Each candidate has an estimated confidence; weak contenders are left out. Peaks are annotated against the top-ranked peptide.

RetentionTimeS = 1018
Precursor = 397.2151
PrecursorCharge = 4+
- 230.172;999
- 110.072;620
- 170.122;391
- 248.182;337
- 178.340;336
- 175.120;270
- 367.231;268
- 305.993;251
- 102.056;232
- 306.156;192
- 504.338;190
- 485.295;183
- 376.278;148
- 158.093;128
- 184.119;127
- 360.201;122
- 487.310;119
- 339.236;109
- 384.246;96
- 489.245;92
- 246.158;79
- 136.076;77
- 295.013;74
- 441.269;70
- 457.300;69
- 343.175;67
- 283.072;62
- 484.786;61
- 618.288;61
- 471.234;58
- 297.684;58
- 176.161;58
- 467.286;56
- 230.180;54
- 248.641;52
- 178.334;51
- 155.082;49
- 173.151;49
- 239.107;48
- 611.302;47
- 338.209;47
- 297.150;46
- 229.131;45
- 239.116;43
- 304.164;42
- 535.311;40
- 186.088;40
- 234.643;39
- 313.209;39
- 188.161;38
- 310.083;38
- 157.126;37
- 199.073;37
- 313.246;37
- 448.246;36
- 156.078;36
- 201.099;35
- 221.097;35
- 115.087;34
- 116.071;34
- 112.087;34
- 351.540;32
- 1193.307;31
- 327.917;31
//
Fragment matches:
E immonium	102.056
H immonium	110.072
R-NH3 immonium	112.087
y1-NH3	158.093
y1	175.120
b1++	184.119
y2-NH3	229.131
cleaved tag	230.172
y2	246.158
b2++	248.641
b3-H2O++	297.150
b3++	306.156
a1	339.236
y3-NH3	343.175
y3	360.201
b1	367.231
y4-H2O	471.234
b4++	484.786
y4	489.245
b3	611.302
y5	618.288
Top candidate: [+229.1629]-HEDK[+229.1629]EENAR
Reliability: 99%
Elemental formula: C60[13C]8H110N18[15N]2O23
Monoisotopic mass: 1584.8262 Da
Error: +3.2 ppm
Share of listed intensity explained: 51%
Bond coverage: 8 of 8
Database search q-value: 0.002
Order not fixed by the main ion series: none

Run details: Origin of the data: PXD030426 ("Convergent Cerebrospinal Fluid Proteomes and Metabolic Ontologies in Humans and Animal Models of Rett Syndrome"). The study covers Homo sapiens and Rattus norvegicus. The protease used was trypsin. Peptides were fragmented with HCD and the spectra were recorded on Orbitrap Fusion Lumos.